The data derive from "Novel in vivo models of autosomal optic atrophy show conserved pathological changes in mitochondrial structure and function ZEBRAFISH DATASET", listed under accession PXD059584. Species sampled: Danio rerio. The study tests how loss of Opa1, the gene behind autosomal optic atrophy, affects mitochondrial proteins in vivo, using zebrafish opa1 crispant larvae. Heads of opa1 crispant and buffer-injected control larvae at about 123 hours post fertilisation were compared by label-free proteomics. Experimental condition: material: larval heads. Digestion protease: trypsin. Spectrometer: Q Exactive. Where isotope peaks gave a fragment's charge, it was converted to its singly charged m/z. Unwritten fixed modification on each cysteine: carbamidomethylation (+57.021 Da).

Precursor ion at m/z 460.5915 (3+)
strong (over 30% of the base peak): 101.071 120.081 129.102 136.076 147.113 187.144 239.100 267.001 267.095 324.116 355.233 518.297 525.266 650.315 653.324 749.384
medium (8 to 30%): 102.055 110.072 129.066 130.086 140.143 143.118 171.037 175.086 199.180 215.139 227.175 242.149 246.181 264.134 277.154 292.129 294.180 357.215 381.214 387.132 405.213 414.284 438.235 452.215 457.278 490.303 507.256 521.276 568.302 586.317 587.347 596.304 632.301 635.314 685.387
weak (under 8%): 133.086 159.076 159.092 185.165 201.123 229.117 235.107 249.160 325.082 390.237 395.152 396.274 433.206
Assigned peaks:
- 147.11: y1 +K
- 246.18: y2 +V
- 521.28: y4 +M(+15.99)Q
- 650.32: y5 +E
- 749.38: y6 +V
- 227.18: b2 +IL
- 355.23: b3 +Q
- 518.30: b4 +Y
- 129.10: y1-H2O
- 130.09: y1-NH3
- 357.22: y3-NH3
- 457.28: y4-CH4SO
- 586.32: y5-CH4SO
- 632.30: y5-H2O
- 685.39: y6-CH4SO
- 199.18: a2
- 490.30: a4
- 405.21: internal LQY
- 101.07: immonium Q
- 102.06: immonium E
- 136.08: immonium Y
Peptide call: ILQYLVEM(+15.99)QVK
ID confidence: 0.99
Modifications: oxidation on M8
Formula: C63H106N14O18S
Calculated monoisotopic mass: 1378.7530 Da
Share of listed intensity explained: 38%
Backbone bonds with an ion: 8 of 10
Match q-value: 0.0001
Organism: Danio rerio
Neutral mass: 1378.753 Da
Order not fixed by the main ion series: M8-Q9